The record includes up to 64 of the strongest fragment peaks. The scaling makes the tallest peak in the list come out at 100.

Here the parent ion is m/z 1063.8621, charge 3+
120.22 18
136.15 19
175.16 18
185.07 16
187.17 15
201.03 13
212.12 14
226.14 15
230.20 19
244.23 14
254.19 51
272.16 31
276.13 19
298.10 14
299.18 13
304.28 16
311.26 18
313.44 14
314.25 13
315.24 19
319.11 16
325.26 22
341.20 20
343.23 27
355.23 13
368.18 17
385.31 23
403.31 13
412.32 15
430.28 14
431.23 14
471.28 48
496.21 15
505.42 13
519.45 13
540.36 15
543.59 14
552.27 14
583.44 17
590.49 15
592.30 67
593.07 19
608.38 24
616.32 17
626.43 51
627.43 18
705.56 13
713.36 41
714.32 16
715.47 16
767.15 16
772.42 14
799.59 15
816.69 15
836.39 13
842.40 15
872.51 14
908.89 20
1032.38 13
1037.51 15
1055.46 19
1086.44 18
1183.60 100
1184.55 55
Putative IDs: {"ASLASPAEVDM(ox)LTGC(cam)VFGAIPPFSFHPNLK": "90%"}
Chemical formula: C145H221N35O42S2
Share of listed intensity explained: 40%
Cleavages seen: 9 of 29
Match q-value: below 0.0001
Measured neutral mass: 3188.564 Da
Order not shown by the fragments: A1-L3, P6-F17, G18-I20, P22-F23, S24-F25, P27-K30
Fragment ions:
120.22 18 F immonium
136.15 19 ?
175.16 18 ?
185.07 16 ?
187.17 15 ?
201.03 13 ?
212.12 14 ?
226.14 15 ?
230.20 19 ?
244.23 14 a3
254.19 51 b3-18
272.16 31 b3
276.13 19 ?
298.10 14 ?
299.18 13 ?
304.28 16 ?
311.26 18 ?
313.44 14 ?
314.25 13 ?
315.24 19 a4
319.11 16 ?
325.26 22 ?
341.20 20 ?
343.23 27 b4
355.23 13 ?
368.18 17 ?
385.31 23 ?
403.31 13 ?
412.32 15 ?
430.28 14 b5
431.23 14 ?
471.28 48 y4
496.21 15 ?
505.42 13 ?
519.45 13 ?
540.36 15 ?
543.59 14 ?
552.27 14 ?
583.44 17 ?
590.49 15 ?
592.30 67 y10^2
593.07 19 ?
608.38 24 y5
616.32 17 ?
626.43 51 ?
627.43 18 ?
705.56 13 ?
713.36 41 y13^2
714.32 16 ?
715.47 16 ?
767.15 16 ?
772.42 14 ?
799.59 15 ?
816.69 15 ?
836.39 13 ?
842.40 15 y7
872.51 14 ?
908.89 20 ?
1032.38 13 ?
1037.51 15 ?
1055.46 19 ?
1086.44 18 y9
1183.60 100 y10
1184.55 55 y10 13C

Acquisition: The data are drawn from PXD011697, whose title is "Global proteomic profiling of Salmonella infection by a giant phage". Conditions of this sample: organism: Salmonella enterica serovar Typhimurium; material: cells; medium: M9CA medium with glucose. Protein cleavage by trypsin. The instrument was Orbitrap Fusion Lumos. Low-resolution MS/MS; allow 0.5 m/z on fragment masses.